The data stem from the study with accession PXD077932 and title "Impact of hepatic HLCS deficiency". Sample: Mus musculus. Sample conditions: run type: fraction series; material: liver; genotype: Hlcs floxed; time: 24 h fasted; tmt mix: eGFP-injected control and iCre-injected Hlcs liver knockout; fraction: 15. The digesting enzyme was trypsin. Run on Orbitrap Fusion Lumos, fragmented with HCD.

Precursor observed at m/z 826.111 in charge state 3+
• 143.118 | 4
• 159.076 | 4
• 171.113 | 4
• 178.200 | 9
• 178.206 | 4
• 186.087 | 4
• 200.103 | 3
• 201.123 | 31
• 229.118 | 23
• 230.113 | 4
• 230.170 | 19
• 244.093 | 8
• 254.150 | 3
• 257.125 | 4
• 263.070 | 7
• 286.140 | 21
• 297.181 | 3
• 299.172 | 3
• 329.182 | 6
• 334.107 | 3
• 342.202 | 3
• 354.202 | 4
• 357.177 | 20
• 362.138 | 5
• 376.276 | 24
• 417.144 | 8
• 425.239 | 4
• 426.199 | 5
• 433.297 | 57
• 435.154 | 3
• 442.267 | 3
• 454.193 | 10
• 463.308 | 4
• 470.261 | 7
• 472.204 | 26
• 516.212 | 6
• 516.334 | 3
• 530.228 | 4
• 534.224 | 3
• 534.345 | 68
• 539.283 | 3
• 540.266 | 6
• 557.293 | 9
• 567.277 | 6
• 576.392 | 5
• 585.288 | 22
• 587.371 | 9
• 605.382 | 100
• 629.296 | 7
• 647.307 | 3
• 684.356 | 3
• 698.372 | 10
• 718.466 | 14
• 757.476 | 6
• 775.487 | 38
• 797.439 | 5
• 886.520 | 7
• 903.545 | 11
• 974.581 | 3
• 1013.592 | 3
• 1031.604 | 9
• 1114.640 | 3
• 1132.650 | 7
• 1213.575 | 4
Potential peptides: {"DLGADIIVDM[Oxidation]ATLTGAQGIATGK[TMT6plex]": "99%"}
Modifications: oxidation on M10 and a TMT 6/10/11-plex tag on K23 | Monoisotopic mass: 2475.3093 Da | Explained intensity: 87% | Protein match: Probable aminopeptidase NPEPL1 (Npepl1, Q6NSR8) | Organism: Mus musculus
Fragment matches: {"y1": 376.28, "y2": 433.30, "y3": 534.35, "y4": 605.38, "y5": 718.47, "y6": 775.49, "y7": 903.55, "y8": 974.58, "y9": 1031.60, "y10": 1132.65, "b2": 229.12, "b3": 286.14, "b4": 357.18, "b5": 472.20, "b6": 585.29, "b7": 698.37, "b8": 797.44, "y3-H2O": 516.33, "y4-H2O": 587.37, "y6-H2O": 757.48, "y7-NH3": 886.52, "y9-H2O": 1013.59, "y10-H2O": 1114.64, "b5-H2O": 454.19, "b6-H2O": 567.28, "b12-H2O": 1213.58, "a2": 201.12, "a4": 329.18, "a6": 557.29, "LG-CO internal": 143.12, "TG internal": 159.08, "LG internal": 171.11, "QG internal": 186.09, "AQ internal": 200.10, "TGA internal": 230.11, "GAD internal": 244.09, "GAQ internal": 257.13, "DM[Oxidation] internal": 263.07, "QGI internal": 299.17, "DM[Oxidation]A internal": 334.11, "DII internal": 342.20, "VDM[Oxidation] internal": 362.14, "DM[Oxidation]AT internal": 435.15, "cleaved tag": 230.17}